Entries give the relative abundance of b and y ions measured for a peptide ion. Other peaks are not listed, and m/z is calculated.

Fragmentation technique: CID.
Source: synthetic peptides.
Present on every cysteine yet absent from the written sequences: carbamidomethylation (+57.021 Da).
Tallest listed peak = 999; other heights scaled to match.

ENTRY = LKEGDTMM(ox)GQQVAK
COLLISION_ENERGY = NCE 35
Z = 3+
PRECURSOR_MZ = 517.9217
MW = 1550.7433
[147.113:20] y1
[218.150:150] y2
[242.186:160] b2
[315.682:50] y6++
[317.218:80] y3
[371.229:50] b3
[388.186:160] b7++
[389.200:869] y7++
[428.250:40] b4
[445.277:150] y4
[454.720:180] y8++
[461.704:500] b8++
[505.244:70] y9++
[543.277:90] b5
[554.244:70] b10++
[562.757:50] y10++
[573.336:90] y5
[591.268:50] y11++
[618.273:90] b11++
[630.357:999] y6
[644.325:130] b6
[655.789:420] y12++
[667.808:160] b12++
[703.326:150] b13++
[719.837:100] y13++
[775.365:340] b7
[777.392:689] y7
[908.433:10] y8
[922.401:30] b8
[979.422:10] b9

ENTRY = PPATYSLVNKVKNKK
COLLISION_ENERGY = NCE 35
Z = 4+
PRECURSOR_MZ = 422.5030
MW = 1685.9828
[130.422:50] y3+++
[147.113:90] y1
[173.120:70] y4+++
[195.113:10] b2
[248.841:20] y6+++
[266.150:40] b3
[275.208:20] y2
[286.855:10] y7+++
[319.878:130] y8+++
[357.573:260] y9+++
[367.198:220] b4
[372.758:80] y6++
[386.584:519] y10+++
[389.251:90] y3
[429.780:230] y7++
[433.587:30] b12+++
[440.938:50] y11+++
[474.621:40] y12+++
[479.314:999] y8++
[498.300:80] y13+++
[514.300:470] b14+++
[517.346:80] y4
[530.261:609] b5
[535.856:509] y9++
[536.295:549] b10++
[579.372:659] y10++
[585.830:30] b11++
[616.414:40] y5
[617.293:310] b6
[649.877:10] b12++
[660.904:10] y11++
[711.427:30] y12++
[730.377:140] b7
[744.509:10] y6
[746.946:10] y13++
[829.445:10] b8

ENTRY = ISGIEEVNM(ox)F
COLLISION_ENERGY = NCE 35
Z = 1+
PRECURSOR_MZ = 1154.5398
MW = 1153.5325
[427.165:250] y3
[500.271:60] b5
[526.233:180] y4
[629.314:190] b6
[655.276:200] y5
[728.383:869] b7
[784.318:210] y6
[842.425:460] b8
[897.402:70] y7
[954.424:440] y8
[989.461:999] b9
[1041.456:80] y9

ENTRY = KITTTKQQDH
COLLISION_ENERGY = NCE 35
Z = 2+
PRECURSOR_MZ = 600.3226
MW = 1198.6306
[242.186:40] b2
[271.104:60] y2
[337.216:40] b6++
[378.685:40] y6++
[399.162:40] y3
[401.245:60] b7++
[429.209:40] y7++
[444.282:40] b4
[465.274:40] b8++
[479.733:480] y8++
[522.788:380] b9++
[527.221:280] y4
[536.275:999] y9++
[545.329:40] b5
[655.316:220] y5
[673.424:220] b6
[756.363:140] y6
[801.483:40] b7
[857.411:120] y7
[929.541:180] b8
[958.459:460] y8
[1044.568:679] b9
[1071.543:80] y9

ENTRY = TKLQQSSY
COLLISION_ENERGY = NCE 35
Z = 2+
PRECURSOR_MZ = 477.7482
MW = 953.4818
[182.081:970] y1
[230.150:485] b2
[269.113:400] y2
[343.234:228] b3
[343.695:114] b6++
[356.145:485] y3
[387.211:628] b7++
[427.224:57] y7++
[471.293:428] b4
[484.204:171] y4
[599.351:628] b5
[612.262:228] y5
[686.383:428] b6
[725.346:970] y6
[773.415:999] b7

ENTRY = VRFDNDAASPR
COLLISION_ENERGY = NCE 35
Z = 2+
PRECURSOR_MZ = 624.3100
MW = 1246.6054
[256.177:50] b2
[272.172:50] y2
[359.204:50] y3
[403.245:10] b3
[430.241:50] y4
[501.278:999] y5
[518.272:440] b4
[574.776:30] y10++
[616.305:180] y6
[632.315:20] b5
[730.348:400] y7
[747.342:849] b6
[818.379:40] b7
[845.375:60] y8
[889.416:70] b8
[976.448:130] b9
[992.443:200] y9
[1073.501:20] b10

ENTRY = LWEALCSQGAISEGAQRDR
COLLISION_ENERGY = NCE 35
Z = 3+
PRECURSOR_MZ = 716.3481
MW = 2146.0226
[300.171:120] b2
[429.213:40] b3
[459.723:10] y8++
[500.250:40] b4
[580.294:50] y11++
[613.334:50] b5
[644.324:40] y12++
[687.840:140] y13++
[767.855:470] y14++
[773.365:20] b6
[824.397:290] y15++
[860.397:480] b7
[924.437:999] y17++
[1017.477:30] y18++

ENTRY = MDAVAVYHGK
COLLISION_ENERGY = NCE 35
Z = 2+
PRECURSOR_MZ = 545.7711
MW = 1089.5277
[204.134:30] y2
[247.075:150] b2
[318.112:390] b3
[337.685:10] y6++
[341.193:70] y3
[417.180:150] b4
[422.737:260] y8++
[472.718:10] b9++
[480.251:90] y9++
[488.217:100] b5
[504.257:320] y4
[587.286:70] b6
[603.325:280] y5
[674.362:999] y6
[750.349:30] b7
[773.430:220] y7
[844.468:220] y8
[887.408:80] b8
[944.429:20] b9
[959.495:90] y9

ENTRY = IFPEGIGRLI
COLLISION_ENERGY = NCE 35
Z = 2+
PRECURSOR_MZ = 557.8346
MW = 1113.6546
[245.186:20] y2
[261.160:60] b2
[427.758:999] y8++
[435.745:20] b8++
[458.309:40] y4
[487.255:10] b4
[492.287:80] b9++
[501.293:30] y9++
[544.277:10] b5
[628.414:20] y6
[657.361:20] b6
[854.509:180] y8
[870.483:20] b8